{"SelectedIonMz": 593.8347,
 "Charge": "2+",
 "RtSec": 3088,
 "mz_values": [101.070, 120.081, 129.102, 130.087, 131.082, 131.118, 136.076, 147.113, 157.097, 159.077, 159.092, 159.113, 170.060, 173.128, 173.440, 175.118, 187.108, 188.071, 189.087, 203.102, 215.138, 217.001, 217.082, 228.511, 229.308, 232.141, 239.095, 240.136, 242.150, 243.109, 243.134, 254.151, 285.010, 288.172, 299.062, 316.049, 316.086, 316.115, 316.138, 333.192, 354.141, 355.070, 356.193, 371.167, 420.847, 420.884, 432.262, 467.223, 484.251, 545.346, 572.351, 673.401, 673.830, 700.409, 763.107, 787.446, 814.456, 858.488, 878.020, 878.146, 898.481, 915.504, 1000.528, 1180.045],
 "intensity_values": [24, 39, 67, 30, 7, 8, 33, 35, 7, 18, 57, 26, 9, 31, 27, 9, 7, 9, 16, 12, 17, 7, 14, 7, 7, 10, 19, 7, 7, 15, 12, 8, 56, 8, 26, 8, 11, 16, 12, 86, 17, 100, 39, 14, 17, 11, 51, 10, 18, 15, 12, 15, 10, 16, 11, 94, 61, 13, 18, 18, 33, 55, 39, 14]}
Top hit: ASLQNQIVWK (confidence 99%)
Modified residues: none; Calculated mass: 1185.6506 Da; Precursor error: +3.6 ppm; Explained intensity: 44%; Source protein: Aldehyde dehydrogenase family 3 member A2 (ALDH3A2, P51648); Organism: Homo sapiens; Observed mass: 1185.655 Da; Order taken from the database: A1-S2
Peak labels: 101.070 (Q immonium), 129.102 (y1-H2O+), 130.087 (y1-NH3+), 131.082 (a2+), 147.113 (y1+), 159.077 (b2+), 159.092 (W immonium), 254.151 (b3-H2O+), 333.192 (y2+), 356.193 (internal-LQN), 371.167 (internal-QNQ), 432.262 (y3+), 484.251 (internal-LQNQ), 545.346 (y4+), 673.401 (y5+), 787.446 (y6+), 898.481 (y7-NH3+), 915.504 (y7+)

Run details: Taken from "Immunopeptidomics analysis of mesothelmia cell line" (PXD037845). The sample was obtained from Homo sapiens. No digest: the peptides were measured without adding a protease. Acquisition was done on Orbitrap Fusion.